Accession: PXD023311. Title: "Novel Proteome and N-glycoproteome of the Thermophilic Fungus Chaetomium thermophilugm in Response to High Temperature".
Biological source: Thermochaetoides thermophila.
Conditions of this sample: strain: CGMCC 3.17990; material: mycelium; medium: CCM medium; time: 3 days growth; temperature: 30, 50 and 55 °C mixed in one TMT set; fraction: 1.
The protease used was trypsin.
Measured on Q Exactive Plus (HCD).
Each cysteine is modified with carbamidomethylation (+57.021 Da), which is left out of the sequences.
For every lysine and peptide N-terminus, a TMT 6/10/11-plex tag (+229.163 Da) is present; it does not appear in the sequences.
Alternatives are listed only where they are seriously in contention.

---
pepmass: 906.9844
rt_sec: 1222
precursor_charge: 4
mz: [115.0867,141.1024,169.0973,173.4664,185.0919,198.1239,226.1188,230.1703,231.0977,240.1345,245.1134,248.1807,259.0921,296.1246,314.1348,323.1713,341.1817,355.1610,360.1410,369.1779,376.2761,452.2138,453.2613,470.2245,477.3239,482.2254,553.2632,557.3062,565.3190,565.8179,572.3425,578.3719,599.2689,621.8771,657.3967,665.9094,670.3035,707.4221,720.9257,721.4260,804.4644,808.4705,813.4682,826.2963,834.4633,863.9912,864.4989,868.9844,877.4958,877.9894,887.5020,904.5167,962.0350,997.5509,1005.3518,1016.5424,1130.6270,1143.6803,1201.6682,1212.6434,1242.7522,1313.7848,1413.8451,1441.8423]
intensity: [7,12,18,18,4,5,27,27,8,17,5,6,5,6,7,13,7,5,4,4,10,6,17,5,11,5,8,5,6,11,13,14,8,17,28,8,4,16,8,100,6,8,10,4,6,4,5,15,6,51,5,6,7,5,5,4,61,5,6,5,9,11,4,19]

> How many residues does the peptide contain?
28 residues in total.

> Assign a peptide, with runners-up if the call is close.
AKVEEQVAQPSEPAATEEAAPQPTETTK
Match confidence: 99%

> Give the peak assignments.
  376.2761 y1
  477.3239 y2
  578.3719 y3
  808.4705 y5
  453.2613 y6++
  1130.6270 y8
  565.8179 y8++
  1201.6682 y9
  1143.6803 b6
  572.3425 b6++
  1242.7522 b7
  621.8771 b7++
  1313.7848 b8
  657.3967 b8++
  1441.8423 b9
  721.4260 b9++
  813.4682 b11++
  877.9894 b12++
  962.0350 b14++
  997.5509 b15++
  1212.6434 b19++
  887.5020 y6-H2O
  1016.5424 y7-NH3
  557.3062 y8-NH3++
  804.4644 b11-H2O++
  868.9844 b12-H2O++
  1413.8451 a9
  141.1024 int. PA-CO
  169.0973 int. PA
  185.0919 int. PS
  198.1239 int. QP-CO
  226.1188 int. QP
  231.0977 int. TE
  240.1345 int. PAA
  259.0921 int. EE
  296.1246 int. PSE-H2O
  314.1348 int. PSE
  323.1713 int. PQP
  341.1817 int. PAAT
  360.1410 int. TEE
  369.1779 int. EPAA
  470.2245 int. PAATE
  482.2254 int. PSEPA
  553.2632 int. PQPTE
  599.2689 int. PAATEE
  230.1703 tag ion

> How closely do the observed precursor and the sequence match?
The m/z calculates to 906.9857, so the error is -1.5 ppm.

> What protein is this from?
Uncharacterized protein (CTHT_0052820, G0SDS5, Chaetomium thermophilum), residues 4486 to 4513.

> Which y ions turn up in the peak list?
y1, y2, y3, y5, y6, y8 and y9.

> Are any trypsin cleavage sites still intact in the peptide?
Cleavage did not occur after K2; the total is 1.